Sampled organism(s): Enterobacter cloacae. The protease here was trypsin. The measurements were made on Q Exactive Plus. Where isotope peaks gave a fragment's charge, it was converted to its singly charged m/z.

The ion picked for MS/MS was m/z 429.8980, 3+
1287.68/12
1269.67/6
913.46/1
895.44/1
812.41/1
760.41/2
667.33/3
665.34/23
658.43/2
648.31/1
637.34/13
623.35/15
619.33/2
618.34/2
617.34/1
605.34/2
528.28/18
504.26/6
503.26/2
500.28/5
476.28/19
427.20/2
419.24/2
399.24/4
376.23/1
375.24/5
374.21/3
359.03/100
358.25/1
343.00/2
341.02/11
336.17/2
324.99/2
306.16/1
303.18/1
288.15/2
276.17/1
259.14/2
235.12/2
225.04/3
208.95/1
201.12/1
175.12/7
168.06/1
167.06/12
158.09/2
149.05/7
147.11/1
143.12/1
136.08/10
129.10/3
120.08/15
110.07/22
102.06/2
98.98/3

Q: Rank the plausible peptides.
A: RLEEHFTVTR (prob. 0.99)

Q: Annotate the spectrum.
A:
ion	m/z
Imm-E	102.06
Imm-H	110.07
Imm-F	120.08
y1-NH3	158.09
y1	175.12
y2-NH3	259.14
y2	276.17
y5-H2O++	303.18
y3	375.24
b3	399.24
y4	476.28
a4	500.28
b4	528.28
y5	623.35
a5	637.34
b5-NH3	648.31
b5	665.34
y6	760.41
b6	812.41
b7-H2O	895.44
b7	913.46
prec	1287.68

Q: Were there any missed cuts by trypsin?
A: 1; cleavage was missed after R1.

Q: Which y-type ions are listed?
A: y1, y2, y3, y4, y5 and y6.